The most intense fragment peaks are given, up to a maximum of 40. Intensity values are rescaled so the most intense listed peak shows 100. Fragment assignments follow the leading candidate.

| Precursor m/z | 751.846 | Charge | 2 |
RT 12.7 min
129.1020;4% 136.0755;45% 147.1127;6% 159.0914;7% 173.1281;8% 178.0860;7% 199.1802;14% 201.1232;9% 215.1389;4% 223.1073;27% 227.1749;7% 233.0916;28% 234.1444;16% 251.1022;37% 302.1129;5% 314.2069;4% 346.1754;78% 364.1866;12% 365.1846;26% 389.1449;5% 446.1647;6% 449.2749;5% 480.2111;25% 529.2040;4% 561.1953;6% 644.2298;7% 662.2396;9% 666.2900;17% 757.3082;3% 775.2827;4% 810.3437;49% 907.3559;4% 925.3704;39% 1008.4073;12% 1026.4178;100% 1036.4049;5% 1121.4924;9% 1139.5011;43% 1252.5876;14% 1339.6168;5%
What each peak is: {"y1-H2O": 129.1020, "imm Y": 136.0755, "y1": 147.1127, "imm W": 159.0914, "internal-SL-CO": 173.1281, "internal-LL-CO": 199.1802, "internal-SL": 201.1232, "internal-LT": 215.1389, "a2": 223.1073, "internal-LL": 227.1749, "b2-H2O": 233.0916, "y2": 234.1444, "b2": 251.1022, "internal-WD": 302.1129, "internal-SLL": 314.2069, "b3-H2O": 346.1754, "b3": 364.1866, "y3": 365.1846, "internal-SWD": 389.1449, "internal-DGSW": 446.1647, "y4": 480.2111, "y5": 666.2900, "y7": 810.3437, "y8-H2O": 907.3559, "y8": 925.3704, "y9-H2O": 1008.4073, "y9": 1026.4178, "y10-H2O": 1121.4924, "y10": 1139.5011, "y11": 1252.5876, "y12": 1339.6168}
Matches:
  YSLLTDGSWDMSK: weak, 60%
  YSILTDGSWDMSK: very weak, 35%

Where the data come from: The protease here was trypsin. Measured on Orbitrap Fusion Lumos.